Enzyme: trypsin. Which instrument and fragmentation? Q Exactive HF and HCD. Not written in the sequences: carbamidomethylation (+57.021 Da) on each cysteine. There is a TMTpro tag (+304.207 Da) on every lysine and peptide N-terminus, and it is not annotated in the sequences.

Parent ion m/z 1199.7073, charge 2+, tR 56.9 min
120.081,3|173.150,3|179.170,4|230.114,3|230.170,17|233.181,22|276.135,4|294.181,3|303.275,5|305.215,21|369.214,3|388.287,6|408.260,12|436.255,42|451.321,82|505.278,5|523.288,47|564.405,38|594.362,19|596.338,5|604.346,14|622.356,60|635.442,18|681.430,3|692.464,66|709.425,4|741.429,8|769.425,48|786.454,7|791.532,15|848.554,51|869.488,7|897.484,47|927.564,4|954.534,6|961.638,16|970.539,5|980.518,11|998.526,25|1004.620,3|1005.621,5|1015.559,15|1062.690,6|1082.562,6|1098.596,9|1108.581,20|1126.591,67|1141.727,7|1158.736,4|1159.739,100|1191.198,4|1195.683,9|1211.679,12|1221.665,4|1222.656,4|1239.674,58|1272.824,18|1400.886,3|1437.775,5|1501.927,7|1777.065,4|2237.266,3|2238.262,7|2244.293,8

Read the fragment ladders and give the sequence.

The neutral mass calculated from the precursor m/z 1199.7073 and charge 2+ is 2397.400 Da.

From a start of water plus a proton (19.018), the y ions read from the C-terminal end:
y1 451.321: +432.303 = K(+304.21)
y2 564.405: +113.084 = L/I
y3 635.442: +71.037 = A
y4 692.464: +57.022 = G
y5 791.532: +99.068 = V
y6 848.554: +57.022 = G
y7 961.638: +113.084 = L/I
y8 1062.690: +101.052 = T
y9 1159.739: +97.049 = P
y10 1272.824: +113.085 = L/I
y11 1400.886: +128.062 = Q
y12 1501.927: +101.041 = T
y14 1777.065: +275.138 = possibly F + Q (order not shown)
What is left from the last y ion to MH+: 621.34 = possibly M + W, after taking off the terminal +304.21 (order not shown)

Here is the b series, read from the N-terminus and starting from a proton (1.007):
b1 436.255: +435.248 = M with the terminal +304.21
b2 523.288: +87.033 = S
b3 622.356: +99.068 = V
b4 769.425: +147.069 = F
b5 897.484: +128.059 = Q
b6 998.526: +101.042 = T
b7 1126.591: +128.065 = Q
b8 1239.674: +113.083 = L/I
b10 1437.775: +198.101 = possibly P + T (order not shown)

The matching peptide is MSVFQTQLPTLGVGALK; 2397.395 Da is its calculated mass. Telling L from I takes more than these masses.

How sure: secure, 99%
Assignments:
120.08: immonium F
230.11: int(QT)
276.14: int(FQ)
305.22: whole tag
369.21: int(PTLG)
408.26: a(1)
436.26: b(1)
451.32: y(1)
505.28: b(2)-H2O
523.29: b(2)
564.41: y(2)
594.36: a(3)
604.35: b(3)-H2O
622.36: b(3)
635.44: y(3)
692.46: y(4)
741.43: a(4)
769.43: b(4)
791.53: y(5)
848.55: y(6)
869.49: a(5)
897.48: b(5)
961.64: y(7)
970.54: a(6)
980.52: b(6)-H2O
998.53: b(6)
1062.69: y(8)
1098.60: a(7)
1108.58: b(7)-H2O
1126.59: b(7)
1141.73: y(9)-H2O
1159.74: y(9)
1191.20: prec-NH3++
1211.68: a(8)
1221.67: b(8)-H2O
1222.66: b(8)-NH3
1239.67: b(8)
1272.82: y(10)
1400.89: y(11)
1437.78: b(10)
1501.93: y(12)
1777.07: y(14)